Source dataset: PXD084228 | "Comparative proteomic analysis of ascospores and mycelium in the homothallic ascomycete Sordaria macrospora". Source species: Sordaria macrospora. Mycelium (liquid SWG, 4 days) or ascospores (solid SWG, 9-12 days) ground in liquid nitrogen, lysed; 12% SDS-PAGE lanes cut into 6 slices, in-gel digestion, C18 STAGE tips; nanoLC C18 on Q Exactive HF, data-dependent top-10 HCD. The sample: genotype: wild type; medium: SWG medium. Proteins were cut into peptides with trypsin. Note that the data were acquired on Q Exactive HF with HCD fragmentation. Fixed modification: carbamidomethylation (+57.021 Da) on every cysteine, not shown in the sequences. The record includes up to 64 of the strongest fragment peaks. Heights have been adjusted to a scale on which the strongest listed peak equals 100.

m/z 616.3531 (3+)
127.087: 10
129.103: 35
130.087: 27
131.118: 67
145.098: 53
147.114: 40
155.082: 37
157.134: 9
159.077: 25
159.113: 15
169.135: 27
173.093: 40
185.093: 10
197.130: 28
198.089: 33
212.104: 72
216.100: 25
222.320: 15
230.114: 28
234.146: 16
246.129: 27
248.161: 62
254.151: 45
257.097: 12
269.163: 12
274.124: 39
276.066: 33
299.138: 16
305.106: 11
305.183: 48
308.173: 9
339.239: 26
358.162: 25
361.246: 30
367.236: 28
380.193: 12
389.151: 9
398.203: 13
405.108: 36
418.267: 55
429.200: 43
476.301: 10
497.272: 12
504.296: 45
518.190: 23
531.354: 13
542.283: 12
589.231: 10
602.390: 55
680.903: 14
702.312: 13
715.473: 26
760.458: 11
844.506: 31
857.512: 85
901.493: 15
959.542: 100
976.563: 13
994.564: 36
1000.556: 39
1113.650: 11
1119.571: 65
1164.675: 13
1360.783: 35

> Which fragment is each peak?
129.103 (y1-18), 130.087 (y1-17), 145.098 (a2), 147.114 (y1), 155.082 (b2-18), 173.093 (b2), 198.089 (int(GAS-18)), 212.104 (b3-18), 216.100 (int(GAS)), 230.114 (b3), 248.161 (y2), 254.151 (int(PVG)), 299.138 (int(PSN)), 308.173 (int(GIH)), 361.246 (y3), 367.236 (int(PVGI)), 398.203 (int(PSNV)), 497.272 (int(PSNVV)), 504.296 (int(PVGIH)), 680.903 (y13^2+), 760.458 (y7), 857.512 (y8), 976.563 (y9-18), 994.564 (y9), 1164.675 (y11)

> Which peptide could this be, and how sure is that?
ATGASVPVGIHPSNVVITK (confident)

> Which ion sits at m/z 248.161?
The signal at m/z 248.161 is annotated y2: the last 2 residues (TK), charge 1+.

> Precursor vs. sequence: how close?
From the calculated m/z, 616.3510, an error of +3.4 ppm follows.